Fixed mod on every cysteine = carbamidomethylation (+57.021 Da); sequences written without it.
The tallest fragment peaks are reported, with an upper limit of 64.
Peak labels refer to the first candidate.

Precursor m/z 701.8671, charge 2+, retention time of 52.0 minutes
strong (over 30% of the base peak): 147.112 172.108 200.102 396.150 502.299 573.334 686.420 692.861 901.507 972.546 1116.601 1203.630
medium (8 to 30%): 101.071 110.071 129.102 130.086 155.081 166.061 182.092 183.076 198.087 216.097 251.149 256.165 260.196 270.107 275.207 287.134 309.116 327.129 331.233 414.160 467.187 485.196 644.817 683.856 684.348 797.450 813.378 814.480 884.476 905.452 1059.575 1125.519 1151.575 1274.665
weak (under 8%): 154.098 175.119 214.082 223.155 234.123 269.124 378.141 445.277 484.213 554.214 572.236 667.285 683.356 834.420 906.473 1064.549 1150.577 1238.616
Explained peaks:
101.071 a1
129.102 y1-H2O
130.086 y1-NH3
147.112 y1
172.108 a2
182.092 b2-H2O
183.076 b2-NH3
198.087 int. SQ-H2O
200.102 b2
216.097 int. SQ
260.196 y2
269.124 b3-H2O
270.107 b3-NH3
287.134 b3
327.129 b4-NH3
331.233 y3
414.160 b5-NH3
445.277 y4
484.213 b6-H2O
485.196 b6-NH3
502.299 y5
573.334 y6
686.420 y7
692.861 p-H2O^2
797.450 y8-NH3
813.378 b9-NH3
814.480 y8
884.476 y9-NH3
901.507 y9
972.546 y10
1059.575 y11
1116.601 y12
1125.519 b13-H2O
1203.630 y13
1238.616 b14-H2O
1274.665 y14
ID: QASGSASQIAGNALK, 99%
Calculated monoisotopic mass: 1401.7212 Da
Mass error: -1.1 ppm
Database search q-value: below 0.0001
Taxon: Rhizobium johnstonii

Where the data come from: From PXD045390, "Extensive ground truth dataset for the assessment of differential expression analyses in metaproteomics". Proteins were subjected to digestion with trypsin. Instrument: Orbitrap Exploris 480; fragmentation: HCD.